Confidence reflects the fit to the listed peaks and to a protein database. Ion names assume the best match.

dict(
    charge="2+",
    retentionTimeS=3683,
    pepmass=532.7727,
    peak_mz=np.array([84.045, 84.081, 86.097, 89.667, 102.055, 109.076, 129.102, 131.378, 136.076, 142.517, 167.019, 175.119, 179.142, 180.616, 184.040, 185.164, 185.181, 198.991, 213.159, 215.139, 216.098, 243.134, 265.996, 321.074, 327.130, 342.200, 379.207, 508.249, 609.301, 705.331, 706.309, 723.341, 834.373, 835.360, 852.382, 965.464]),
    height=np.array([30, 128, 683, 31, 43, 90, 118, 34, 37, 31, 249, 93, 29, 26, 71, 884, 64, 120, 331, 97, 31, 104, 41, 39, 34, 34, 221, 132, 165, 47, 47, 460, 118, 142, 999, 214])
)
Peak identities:
175.119: y1 +R
379.207: y3 +GF
508.249: y4 +E
609.301: y5 +T
723.341: y6 +N
852.382: y7 +E
965.464: y8 +L
213.159: b2 +VL
342.200: b3 +E
705.331: y6-H2O
706.309: y6-NH3
834.373: y7-H2O
835.360: y7-NH3
185.164: a2
215.139: int LE-CO
216.098: int NT
243.134: int LE
84.045: imm(E-H2O)
86.097: imm(L/I)
102.055: imm(E)
First choice: VLENTEGFR (very strong, 99%)
Mods: none | Molecular formula: C46H73N13O16 | Intensity explained: 81% | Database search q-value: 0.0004 | Precursor neutral mass: 1063.531 Da | Stretches of unproven order: G7-F8

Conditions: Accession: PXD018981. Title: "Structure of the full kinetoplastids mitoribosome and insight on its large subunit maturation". Species listed for the study: Leishmania tarentolae and Trypanosoma cruzi cruzi. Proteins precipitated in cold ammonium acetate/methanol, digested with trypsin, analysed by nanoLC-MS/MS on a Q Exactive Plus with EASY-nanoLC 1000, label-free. The proteins had been digested by trypsin.